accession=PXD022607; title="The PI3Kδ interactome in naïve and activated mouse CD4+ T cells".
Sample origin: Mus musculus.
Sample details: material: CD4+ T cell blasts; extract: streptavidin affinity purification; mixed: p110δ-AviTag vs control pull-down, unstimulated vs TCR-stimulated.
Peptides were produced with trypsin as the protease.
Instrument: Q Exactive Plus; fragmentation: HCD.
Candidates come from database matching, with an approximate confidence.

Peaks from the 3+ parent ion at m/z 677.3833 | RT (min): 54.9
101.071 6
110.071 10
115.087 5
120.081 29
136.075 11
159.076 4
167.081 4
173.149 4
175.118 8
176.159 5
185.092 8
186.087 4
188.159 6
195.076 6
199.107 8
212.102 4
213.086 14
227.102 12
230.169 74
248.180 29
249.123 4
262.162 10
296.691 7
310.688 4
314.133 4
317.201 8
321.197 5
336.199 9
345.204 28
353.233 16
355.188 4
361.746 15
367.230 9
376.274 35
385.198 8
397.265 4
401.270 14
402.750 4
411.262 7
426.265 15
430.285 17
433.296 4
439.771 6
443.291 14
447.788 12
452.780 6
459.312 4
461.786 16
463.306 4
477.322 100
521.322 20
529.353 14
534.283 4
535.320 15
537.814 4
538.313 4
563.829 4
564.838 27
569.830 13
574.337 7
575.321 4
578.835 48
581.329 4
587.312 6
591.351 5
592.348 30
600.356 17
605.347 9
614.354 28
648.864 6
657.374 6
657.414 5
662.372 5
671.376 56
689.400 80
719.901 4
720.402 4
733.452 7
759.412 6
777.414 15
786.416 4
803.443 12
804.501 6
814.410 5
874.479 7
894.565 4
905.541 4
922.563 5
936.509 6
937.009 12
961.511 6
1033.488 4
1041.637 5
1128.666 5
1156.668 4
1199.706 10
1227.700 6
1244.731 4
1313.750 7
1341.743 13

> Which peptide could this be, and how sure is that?
[TMT6plex]-GRPPIATFSANPDTK[TMT6plex] - high

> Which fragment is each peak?
376.274 (y1) | 477.322 (y2) | 592.348 (y3) | 689.400 (y4) | 345.204 (y4++) | 803.443 (y5) | 874.479 (y6) | 961.511 (y7) | 443.291 (b2) | 411.262 (b6++) | 922.563 (b7) | 461.786 (b7++) | 535.320 (b8++) | 1156.668 (b9) | 578.835 (b9++) | 1227.700 (b10) | 614.354 (b10++) | 1341.743 (b11) | 671.376 (b11++) | 719.901 (b12++) | 777.414 (b13++) | 459.312 (y2-H2O) | 574.337 (y3-H2O) | 575.321 (y3-NH3) | 336.199 (y4-H2O++) | 786.416 (y5-NH3) | 426.265 (b2-NH3) | 262.162 (b3-NH3++) | 310.688 (b4-NH3++) | 733.452 (b5-NH3) | 367.230 (b5-NH3++) | 402.750 (b6-NH3++) | 905.541 (b7-NH3) | 452.780 (b7-H2O++) | 569.830 (b9-H2O++) | 605.347 (b10-H2O++) | 662.372 (b11-H2O++) | 894.565 (a7) | 1128.666 (a9) | 1199.706 (a10) | 1313.750 (a11) | 159.076 (internal SA) | 185.092 (internal PD-CO) | 186.087 (internal AN) | 212.102 (internal NP) | 213.086 (internal PD) | 249.123 (internal TF) | 314.133 (internal PDT) | 120.081 (imm. F) | 230.169 (cleaved tag) | 720.402 (b12++ isotope)

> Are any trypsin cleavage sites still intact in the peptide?
None.

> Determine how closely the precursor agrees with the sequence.
The deviation from the calculated m/z of 677.3860 is -4.0 ppm.

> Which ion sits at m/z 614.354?
m/z 614.354 represents b10++, namely the first 10 residues (GRPPIATFSA), charge 2+.